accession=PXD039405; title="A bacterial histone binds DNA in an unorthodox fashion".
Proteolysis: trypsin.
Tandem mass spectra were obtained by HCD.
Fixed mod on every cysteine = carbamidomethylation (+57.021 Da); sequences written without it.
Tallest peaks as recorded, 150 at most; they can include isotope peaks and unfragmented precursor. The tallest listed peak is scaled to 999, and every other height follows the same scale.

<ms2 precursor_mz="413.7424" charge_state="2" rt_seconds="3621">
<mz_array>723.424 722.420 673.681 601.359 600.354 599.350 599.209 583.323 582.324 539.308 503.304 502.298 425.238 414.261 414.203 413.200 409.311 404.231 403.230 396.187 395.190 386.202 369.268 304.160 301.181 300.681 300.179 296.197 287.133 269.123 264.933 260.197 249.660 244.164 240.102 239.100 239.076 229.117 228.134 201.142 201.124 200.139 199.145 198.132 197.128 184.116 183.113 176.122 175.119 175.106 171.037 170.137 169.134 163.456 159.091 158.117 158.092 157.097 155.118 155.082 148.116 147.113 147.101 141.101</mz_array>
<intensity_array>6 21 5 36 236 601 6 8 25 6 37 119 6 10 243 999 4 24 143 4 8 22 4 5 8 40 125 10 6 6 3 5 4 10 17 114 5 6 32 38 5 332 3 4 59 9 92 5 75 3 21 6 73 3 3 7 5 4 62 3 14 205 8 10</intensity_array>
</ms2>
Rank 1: NLPVVER (confidence 0.98)
Modified residues: none; Monoisotopic mass: 825.4709 Da; Matched intensity: 52%; Bond coverage: 5 of 6; Source protein: branched-chain-amino-acid transaminase (B9G79_13015, A0A1Z3NAC8); Location: 270-276; Neutral mass: 825.470 Da
Marked peaks: 158.092 (y1-NH3) | 169.134 (int. PV-CO) | 170.137 (int. PV-CO isotope) | 175.119 (y1) | 176.122 (y1 isotope) | 197.128 (int. PV) | 198.132 (int. PV isotope) | 199.145 (int. VV) | 200.139 (a2) | 201.124 (int. VE-CO) | 201.142 (a2 isotope) | 228.134 (b2) | 229.117 (int. VE) | 287.133 (y2-NH3) | 296.197 (int. PVV) | 300.179 (y5++) | 300.681 (y5++ isotope) | 301.181 (y5++ 2nd isotope) | 304.160 (y2) | 386.202 (y3-NH3) | 403.230 (y3) | 404.231 (y3 isotope) | 425.238 (int. PVVE) | 502.298 (y4) | 503.304 (y4 isotope) | 582.324 (y5-NH3) | 583.323 (y5-NH3 isotope) | 599.350 (y5) | 600.354 (y5 isotope) | 601.359 (y5 2nd isotope)